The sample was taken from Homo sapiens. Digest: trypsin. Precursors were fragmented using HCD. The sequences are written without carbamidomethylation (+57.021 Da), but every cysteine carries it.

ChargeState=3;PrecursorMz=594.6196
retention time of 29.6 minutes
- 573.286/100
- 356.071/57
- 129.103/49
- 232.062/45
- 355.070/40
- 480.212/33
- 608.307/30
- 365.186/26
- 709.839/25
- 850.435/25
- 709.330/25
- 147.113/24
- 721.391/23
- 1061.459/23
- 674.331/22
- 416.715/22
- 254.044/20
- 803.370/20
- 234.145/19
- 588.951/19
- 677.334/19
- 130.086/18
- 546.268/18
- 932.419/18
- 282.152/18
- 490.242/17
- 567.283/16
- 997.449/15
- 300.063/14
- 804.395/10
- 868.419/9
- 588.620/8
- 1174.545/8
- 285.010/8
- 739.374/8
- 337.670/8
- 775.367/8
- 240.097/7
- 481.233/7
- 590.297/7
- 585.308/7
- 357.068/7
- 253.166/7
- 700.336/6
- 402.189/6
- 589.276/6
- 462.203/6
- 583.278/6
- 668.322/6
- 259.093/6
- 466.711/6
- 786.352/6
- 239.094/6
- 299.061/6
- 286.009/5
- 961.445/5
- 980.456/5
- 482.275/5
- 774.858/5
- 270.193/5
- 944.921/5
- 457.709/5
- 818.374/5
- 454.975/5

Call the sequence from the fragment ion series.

Taking the precursor at m/z 594.6196 with its charge of 3+, we get a neutral mass of 1780.837 Da.

y-ion series, C-terminus onward, starting at 19.018 (water plus a proton):
y1 147.113: +128.095 = K
y2 234.145: +87.032 = S
y3 365.186: +131.041 = M
y4 480.212: +115.026 = D
y5 608.307: +128.095 = K
y6 721.391: +113.084 = L/I
y7 850.435: +129.044 = E
From the last y ion to the whole peptide (MH+): 931.41 = an unresolved gap

For the b series, read from the N-terminus and start from a proton (1.007):
b2 270.193: +269.186 = perhaps L/I + R (order unknown)
b4 546.268: +276.075 = perhaps E + M(+15.99) (order unknown)
b5 674.331: +128.063 = Q
b6 803.370: +129.039 = E
b7 932.419: +129.049 = E
b8 1061.459: +129.040 = E
b9 1174.545: +113.086 = L/I

So far the sequence reads [269.186][276.075]QEEELKDMSK, with masses in place of the unread parts. Read L as L or I.

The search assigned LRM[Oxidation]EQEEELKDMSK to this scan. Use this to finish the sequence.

The gap of 269.186 is LR, calculated 269.185.
The gap of 276.075 is M[Oxidation]E, calculated 276.078.
Calculated mass 1780.834 Da; observed 1780.837 Da.

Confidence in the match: very strong
Fragment ions:
m/z 573.286: precursor-CH4SO 3+
m/z 129.103: y1-H2O
m/z 480.212: y4
m/z 608.307: y5
m/z 365.186: y3
m/z 850.435: y7
m/z 709.330: b11 2+
m/z 147.113: y1
m/z 721.391: y6
m/z 1061.459: b8
m/z 674.331: b5
m/z 416.715: y7-H2O 2+
m/z 803.370: b6
m/z 234.145: y2
m/z 588.951: precursor-NH3 3+
m/z 130.086: y1-NH3
m/z 546.268: b4
m/z 932.419: b7
m/z 490.242: y8 2+
m/z 868.419: b7-CH4SO
m/z 588.620: precursor-H2O 3+
m/z 1174.545: b9
m/z 739.374: b6-CH4SO
m/z 337.670: b5 2+
m/z 775.367: b12 2+ 13C
m/z 481.233: y8-H2O 2+
m/z 590.297: y5-H2O
m/z 253.166: b2-NH3
m/z 700.336: b11-H2O 2+
m/z 402.189: b6 2+
m/z 462.203: y4-H2O
m/z 259.093: int EE
m/z 466.711: b7 2+
m/z 786.352: b6-NH3
m/z 482.275: b4-CH4SO
m/z 774.858: b12 2+
m/z 270.193: b2
m/z 457.709: b7-H2O 2+
m/z 818.374: b13 2+